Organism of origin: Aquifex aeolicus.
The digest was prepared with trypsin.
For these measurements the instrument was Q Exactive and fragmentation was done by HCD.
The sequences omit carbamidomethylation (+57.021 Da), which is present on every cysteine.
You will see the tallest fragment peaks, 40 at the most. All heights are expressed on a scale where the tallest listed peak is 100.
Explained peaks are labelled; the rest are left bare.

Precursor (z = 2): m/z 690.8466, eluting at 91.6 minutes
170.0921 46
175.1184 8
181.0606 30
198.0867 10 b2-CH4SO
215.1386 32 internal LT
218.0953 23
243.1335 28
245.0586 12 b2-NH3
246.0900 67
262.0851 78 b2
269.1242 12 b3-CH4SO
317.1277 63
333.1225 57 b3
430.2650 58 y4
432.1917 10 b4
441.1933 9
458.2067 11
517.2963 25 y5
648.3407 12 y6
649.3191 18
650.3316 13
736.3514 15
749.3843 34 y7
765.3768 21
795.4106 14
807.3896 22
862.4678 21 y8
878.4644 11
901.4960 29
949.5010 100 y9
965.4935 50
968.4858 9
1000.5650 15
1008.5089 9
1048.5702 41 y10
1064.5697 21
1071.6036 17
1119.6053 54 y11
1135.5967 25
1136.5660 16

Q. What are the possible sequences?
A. NM(+15.99)AVSLTMSPSVK
Estimated confidence: 99%

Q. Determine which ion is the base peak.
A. That's y9 at m/z 949.5010, in other words the last 9 residues (SLTMSPSVK), charge 1+.